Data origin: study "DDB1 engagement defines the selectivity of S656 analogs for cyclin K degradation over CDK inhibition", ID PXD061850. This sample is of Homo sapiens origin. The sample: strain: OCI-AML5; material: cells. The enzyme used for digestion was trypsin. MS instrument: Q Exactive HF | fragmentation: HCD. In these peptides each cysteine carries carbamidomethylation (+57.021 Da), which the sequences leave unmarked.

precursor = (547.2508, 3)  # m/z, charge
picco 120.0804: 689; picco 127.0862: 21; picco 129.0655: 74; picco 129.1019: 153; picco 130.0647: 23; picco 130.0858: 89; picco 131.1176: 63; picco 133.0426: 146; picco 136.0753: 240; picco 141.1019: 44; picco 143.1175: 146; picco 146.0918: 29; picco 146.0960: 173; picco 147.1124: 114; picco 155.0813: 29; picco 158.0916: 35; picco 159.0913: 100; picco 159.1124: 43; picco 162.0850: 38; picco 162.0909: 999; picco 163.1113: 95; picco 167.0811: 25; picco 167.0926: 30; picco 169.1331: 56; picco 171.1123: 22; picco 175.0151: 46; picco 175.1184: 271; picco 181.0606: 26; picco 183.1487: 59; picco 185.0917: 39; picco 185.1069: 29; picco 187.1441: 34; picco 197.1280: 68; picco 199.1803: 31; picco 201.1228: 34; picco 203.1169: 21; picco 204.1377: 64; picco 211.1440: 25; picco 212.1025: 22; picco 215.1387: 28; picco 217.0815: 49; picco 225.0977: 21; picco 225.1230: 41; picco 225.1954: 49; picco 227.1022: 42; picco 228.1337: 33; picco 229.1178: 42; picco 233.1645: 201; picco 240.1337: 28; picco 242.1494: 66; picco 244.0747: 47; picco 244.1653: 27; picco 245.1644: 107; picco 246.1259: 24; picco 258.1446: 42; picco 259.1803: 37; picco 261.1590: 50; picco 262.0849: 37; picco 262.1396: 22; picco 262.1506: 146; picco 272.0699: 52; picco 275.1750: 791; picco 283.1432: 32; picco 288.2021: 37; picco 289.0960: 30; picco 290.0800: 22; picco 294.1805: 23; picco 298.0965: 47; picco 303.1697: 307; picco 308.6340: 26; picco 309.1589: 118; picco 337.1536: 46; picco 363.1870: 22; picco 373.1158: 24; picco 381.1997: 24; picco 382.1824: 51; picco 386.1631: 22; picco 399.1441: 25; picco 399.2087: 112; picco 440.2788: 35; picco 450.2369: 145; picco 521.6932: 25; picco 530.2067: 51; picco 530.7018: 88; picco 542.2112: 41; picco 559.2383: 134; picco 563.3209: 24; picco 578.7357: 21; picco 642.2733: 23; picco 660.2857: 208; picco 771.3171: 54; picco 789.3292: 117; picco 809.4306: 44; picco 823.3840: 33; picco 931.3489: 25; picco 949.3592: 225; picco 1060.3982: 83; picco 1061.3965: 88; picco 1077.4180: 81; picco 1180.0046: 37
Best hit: [Delta:H(2)C(2)]-LYFLQCETCHSR
Confidence: high
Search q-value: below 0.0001; Protein match: Eukaryotic translation initiation factor 2 subunit 2 (EIF2S2, P20042); Taxon: Homo sapiens; Stretches of unproven order: L1-Y2
Peak identities:
a2	275.1750
imm. F	120.0804
b2	303.1697
y1	175.1184
imm. Y	136.0753
y7	949.3592
y5	660.2857
internal-FL-CO	233.1645
imm. C(cam)	133.0426
y2	262.1506
b3	450.2369
y4	559.2383
y6	789.3292
y3	399.2087
y8-NH3 M+1	1061.3965
y8-NH3++	530.7018
y8-NH3	1060.3982
y8	1077.4180
internal-LQ	242.1494
y6-H2O	771.3171
internal-CE-H2O	272.0699
y8-H2O++	530.2067
y3-NH3	382.1824
internal-FL	261.1590
internal-CH	298.0965
internal-TC-H2O	244.0747
y4-NH3	542.2112
internal-TC	262.0849
y1-NH3	158.0916
internal-QC	289.0960
y7-H2O	931.3489
internal-TCH	399.1441
y3-H2O	381.1997
b4	563.3209
y5-H2O	642.2733
internal-CE	290.0800
y6-H2O++	386.1631
internal-HS	225.0977